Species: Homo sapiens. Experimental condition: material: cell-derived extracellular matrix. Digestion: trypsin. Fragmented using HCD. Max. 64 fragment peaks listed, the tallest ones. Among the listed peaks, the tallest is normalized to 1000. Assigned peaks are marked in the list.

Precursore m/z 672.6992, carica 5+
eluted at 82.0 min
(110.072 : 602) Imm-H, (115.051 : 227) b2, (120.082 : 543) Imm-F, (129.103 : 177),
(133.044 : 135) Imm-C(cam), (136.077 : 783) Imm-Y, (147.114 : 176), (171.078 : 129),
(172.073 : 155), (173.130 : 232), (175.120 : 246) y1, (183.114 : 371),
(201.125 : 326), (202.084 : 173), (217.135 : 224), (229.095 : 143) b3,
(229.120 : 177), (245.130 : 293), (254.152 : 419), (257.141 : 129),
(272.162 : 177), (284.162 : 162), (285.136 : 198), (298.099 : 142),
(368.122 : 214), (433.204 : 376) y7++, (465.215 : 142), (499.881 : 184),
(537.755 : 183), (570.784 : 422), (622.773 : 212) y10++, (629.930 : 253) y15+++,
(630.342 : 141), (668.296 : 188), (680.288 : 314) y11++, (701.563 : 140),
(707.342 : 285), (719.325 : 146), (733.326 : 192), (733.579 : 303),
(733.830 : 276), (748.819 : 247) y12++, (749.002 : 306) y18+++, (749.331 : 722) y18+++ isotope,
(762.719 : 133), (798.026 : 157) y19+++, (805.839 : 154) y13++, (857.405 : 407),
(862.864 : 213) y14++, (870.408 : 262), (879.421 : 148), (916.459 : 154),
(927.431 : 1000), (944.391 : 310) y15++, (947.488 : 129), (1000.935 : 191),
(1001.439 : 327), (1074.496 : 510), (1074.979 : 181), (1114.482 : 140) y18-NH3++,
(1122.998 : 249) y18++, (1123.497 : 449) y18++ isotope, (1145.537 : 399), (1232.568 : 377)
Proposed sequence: GGNSNGALC[Carbamidomethyl]HFPFLYNNHN[Deamidated]YTDC[Carbamidomethyl]TSEGRR
How sure: fairly high
Modifications: carbamidomethylation on C9, deamidation on N19 and carbamidomethylation on C23
Elemental formula: C141H203N45O48S2
Theoretical neutral mass: 3358.4269 Da
From protein: Fibronectin (FN1, P02751)
Precursor neutral mass: 3358.460 Da